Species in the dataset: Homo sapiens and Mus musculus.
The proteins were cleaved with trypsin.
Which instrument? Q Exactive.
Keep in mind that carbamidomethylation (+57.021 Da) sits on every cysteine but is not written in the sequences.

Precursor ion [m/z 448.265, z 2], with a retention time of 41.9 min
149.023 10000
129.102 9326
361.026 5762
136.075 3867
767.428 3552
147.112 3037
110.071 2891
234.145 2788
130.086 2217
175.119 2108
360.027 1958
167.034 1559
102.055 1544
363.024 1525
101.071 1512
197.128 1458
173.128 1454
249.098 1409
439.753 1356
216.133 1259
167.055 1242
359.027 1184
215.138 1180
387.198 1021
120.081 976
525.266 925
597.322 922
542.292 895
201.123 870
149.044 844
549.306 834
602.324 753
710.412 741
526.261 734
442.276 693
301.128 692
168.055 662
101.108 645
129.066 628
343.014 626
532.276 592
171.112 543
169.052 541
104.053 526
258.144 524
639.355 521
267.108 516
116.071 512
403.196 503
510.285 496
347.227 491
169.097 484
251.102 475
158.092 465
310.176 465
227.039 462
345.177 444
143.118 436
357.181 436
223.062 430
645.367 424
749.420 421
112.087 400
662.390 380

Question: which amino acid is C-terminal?
Lysine, written K.

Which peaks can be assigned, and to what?
- y1, 147.112
- y2, 234.145
- y3, 347.227
- y6, 710.412
- y7, 767.428
- b5, 549.306
- b6, 662.390
- b7, 749.420
- y1-H2O, 129.102
- y1-NH3, 130.086
- y2-H2O, 216.133
- b2-NH3, 169.097
- b5-NH3, 532.276
- b6-NH3, 645.367
- a1, 101.108
- p-NH3++, 439.753
- imm. Y, 136.075

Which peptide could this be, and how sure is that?
1. KGYLSLSK (near certain, 98%)

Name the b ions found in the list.
b5, b6 and b7.

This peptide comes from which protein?
Phosphatidylserine lipase ABHD16A (ABHD16A, O95870, Homo sapiens), residues 85 to 92; number of other genes with the same peptide: 1.

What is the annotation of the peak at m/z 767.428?
m/z 767.428 represents y7, namely the last 7 residues (GYLSLSK), charge 1+.

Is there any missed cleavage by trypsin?
The chain stayed uncut after K1, which makes 1.